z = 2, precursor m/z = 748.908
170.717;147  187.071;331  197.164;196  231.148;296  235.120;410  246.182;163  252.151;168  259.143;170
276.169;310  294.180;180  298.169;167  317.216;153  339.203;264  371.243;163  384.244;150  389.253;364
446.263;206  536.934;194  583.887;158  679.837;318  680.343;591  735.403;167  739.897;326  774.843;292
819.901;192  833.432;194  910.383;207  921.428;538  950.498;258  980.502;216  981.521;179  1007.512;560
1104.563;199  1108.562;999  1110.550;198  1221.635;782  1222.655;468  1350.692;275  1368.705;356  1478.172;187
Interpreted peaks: 246.182 [y2 +VK], 317.216 [y3 +A], 446.263 [y4 +E], 735.403 [y7 +AFA], 950.498 [y9 +SQ], 1007.512 [y10 +G], 1108.562 [y11 +T], 1221.635 [y12 +I], 1368.705 [y13 +F], 276.169 [b2 +KF], 389.253 [b3 +I], 980.502 [b9], 1350.692 [b13], 259.143 [b2-NH3], 371.243 [b3-H2O], 739.897 [precursor-H2O++]
Possible identities: {"KFITGSQAFAEAVK": "confident"}
Molecular formula: C69H109N17O20; Explained intensity: 47%; Bonds covered: 11 of 13; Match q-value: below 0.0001; From protein: Ferredoxin oxidoreductase alpha subunit (forA2, O67229); Position in protein: 21-34; Taxon: Aquifex aeolicus; Neutral mass: 1495.801 Da; Order not fixed by the main ion series: S6-Q7, A8-F9

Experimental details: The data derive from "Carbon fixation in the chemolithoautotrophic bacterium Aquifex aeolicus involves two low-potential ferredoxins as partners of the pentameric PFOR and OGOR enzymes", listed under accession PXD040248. This one is from Aquifex aeolicus. Sample details: strain: VF5; material: cells; medium: SME mineral medium with H2/CO2 and thiosulfate; time: late exponential phase; extract: soluble fraction. Cleavage enzyme: trypsin. Which instrument and fragmentation? Q Exactive and HCD.